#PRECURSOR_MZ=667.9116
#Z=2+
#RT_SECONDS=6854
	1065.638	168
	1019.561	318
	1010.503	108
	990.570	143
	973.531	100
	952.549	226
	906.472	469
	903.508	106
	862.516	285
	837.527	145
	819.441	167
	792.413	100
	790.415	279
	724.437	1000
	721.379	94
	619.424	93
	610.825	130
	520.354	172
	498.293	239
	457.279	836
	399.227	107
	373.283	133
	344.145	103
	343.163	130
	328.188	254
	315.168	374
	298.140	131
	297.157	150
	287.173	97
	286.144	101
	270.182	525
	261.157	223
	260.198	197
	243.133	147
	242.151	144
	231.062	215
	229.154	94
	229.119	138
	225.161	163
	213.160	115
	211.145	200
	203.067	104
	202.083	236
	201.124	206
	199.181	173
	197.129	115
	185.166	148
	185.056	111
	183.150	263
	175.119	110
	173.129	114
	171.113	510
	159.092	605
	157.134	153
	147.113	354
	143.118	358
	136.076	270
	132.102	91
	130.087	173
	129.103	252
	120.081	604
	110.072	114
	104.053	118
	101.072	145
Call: GIVIDIPGIPVNK
How sure: 99%
Formula: C62H107N15O17 | Explained intensity: 37% | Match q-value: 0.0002 | From protein: alpha-L-fucosidase (NEMVEDRAFT_v1g198796, A7RLD1) | Protein positions: 429-441
Matched peaks:
y1	147.113
y2	261.157
y4	457.279
y7	724.437
y8	837.527
y9	952.549
y10	1065.638
b2	171.113
b3	270.182
b5	498.293
y1-H2O	129.103
y1-NH3	130.087
a2	143.118
VID internal	328.188

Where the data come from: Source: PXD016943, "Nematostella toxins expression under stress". Taxonomy: Nematostella vectensis. The sample: material: whole polyps (3 females pooled); strain: North Carolina population; treatment: control (20 °C, normal conditions). Digestion enzyme: trypsin. The peptide ions were fragmented by HCD; the mass spectrometer was Q Exactive.